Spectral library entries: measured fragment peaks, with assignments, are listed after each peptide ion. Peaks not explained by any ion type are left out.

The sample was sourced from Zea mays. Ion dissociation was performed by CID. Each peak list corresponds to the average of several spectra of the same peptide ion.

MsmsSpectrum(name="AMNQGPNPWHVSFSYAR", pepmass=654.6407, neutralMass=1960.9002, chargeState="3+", mz_values=[1249.595, 966.467, 880.406, 871.896, 829.407, 823.384, 814.873, 814.375, 759.357, 750.846, 731.346, 730.846, 730.340, 713.294, 696.265, 682.321, 648.956, 630.951, 625.300, 587.272, 502.201, 496.243, 483.734, 445.178, 317.121, 243.103], intensity_values=[499, 2034, 5659, 1498, 2385, 2035, 2489, 845, 10000, 623, 4998, 4402, 3162, 486, 580, 895, 1591, 831, 4067, 1606, 950, 609, 1002, 834, 829, 536], ion=["y10", "y8", "y15(2+)", "y15-17(2+)", "y7", "y14(2+)", "y14-17(2+)", "y14-18(2+)", "y13(2+)", "y13-17(2+)", "internal PNPWHV", "y12(2+)", "y6", "b7", "b7-17", "y11(2+)", "precursor-17(3+)", "y16(3+)", "y10(2+)", "y15(3+)", "b5", "y4", "y8(2+)", "b4", "b3", "internal NQ"])
Confidence in the match: confident

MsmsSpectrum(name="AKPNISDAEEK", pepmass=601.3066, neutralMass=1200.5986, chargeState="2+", mz_values=[1055.479, 1002.458, 985.458, 984.447, 927.456, 926.441, 905.410, 888.386, 791.364, 678.285, 660.273, 611.337, 598.275, 592.789, 592.288, 591.253, 565.779, 527.238, 524.305, 501.731, 493.214, 476.223, 453.277, 394.201, 387.183, 325.182], intensity_values=[511, 10000, 483, 451, 210, 745, 2045, 676, 2922, 3625, 237, 171, 236, 333, 244, 891, 1486, 495, 168, 6909, 851, 1083, 182, 344, 364, 356], ion=["b10", "y9", "y9-18 M+1", "y9-18", "b9 M+1", "b9", "y8", "y8-17", "y7", "y6", "y6-18", "b6", "internal PNISDA", "precursor-17(2+)", "precursor-18(2+)", "y5", "y10(2+)", "internal PNISD", "b5", "y9(2+)", "y9-17(2+)", "y4", "internal KPNI", "b4-17", "y3-18", "internal PNI"])
Confidence in the match: confident